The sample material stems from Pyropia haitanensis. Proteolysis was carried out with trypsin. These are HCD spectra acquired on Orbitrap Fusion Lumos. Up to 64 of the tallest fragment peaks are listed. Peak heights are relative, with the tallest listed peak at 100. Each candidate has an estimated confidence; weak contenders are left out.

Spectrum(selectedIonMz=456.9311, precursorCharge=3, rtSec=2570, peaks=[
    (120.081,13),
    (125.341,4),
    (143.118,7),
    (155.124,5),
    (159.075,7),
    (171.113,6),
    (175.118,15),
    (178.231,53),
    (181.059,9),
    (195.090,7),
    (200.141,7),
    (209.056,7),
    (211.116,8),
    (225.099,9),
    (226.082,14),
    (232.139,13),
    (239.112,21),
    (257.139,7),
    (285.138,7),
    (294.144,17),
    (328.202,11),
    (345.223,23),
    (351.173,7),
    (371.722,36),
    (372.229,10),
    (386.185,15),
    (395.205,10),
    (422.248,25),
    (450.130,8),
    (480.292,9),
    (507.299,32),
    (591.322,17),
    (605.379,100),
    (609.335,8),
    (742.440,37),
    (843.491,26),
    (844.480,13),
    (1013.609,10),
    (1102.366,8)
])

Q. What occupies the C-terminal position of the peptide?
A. Arginine, i.e. R.

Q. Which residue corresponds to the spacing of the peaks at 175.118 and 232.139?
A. The peaks are 57.021 apart, matching glycine (G) with residue mass 57.021.

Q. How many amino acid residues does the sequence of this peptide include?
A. The peptide is 12 residues long.

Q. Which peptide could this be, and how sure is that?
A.
- QNLGITHFIIGR (confident, 99%)

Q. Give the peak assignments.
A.
y1 175.12
y2 232.14
y3 345.22
y5 605.38
y6 742.44
y6++ 371.72
y7 843.49
y7++ 422.25
y9 1013.61
y9++ 507.30
b2-H2O 225.10
b2-NH3 226.08
b4-H2O 395.21
b6-H2O 609.34
a3 328.20
LG-CO internal 143.12
LG internal 171.11
TH internal 239.11
HF-CO internal 257.14
HF internal 285.14
THF internal 386.19
Imm-F 120.08

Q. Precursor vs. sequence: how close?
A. The m/z calculates to 456.9297, so the error is +3.0 ppm.

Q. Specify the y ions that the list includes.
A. y1, y2, y3, y5, y6, y7 and y9.

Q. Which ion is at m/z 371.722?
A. mz=371.722; ion=y6++; description=the last 6 residues (HFIIGR), charge 2+

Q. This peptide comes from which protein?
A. Sulfate adenylyltransferase (atps, Q60FC6, Pyropia yezoensis), residues 305 to 316 (other genes whose proteins hold it: 1).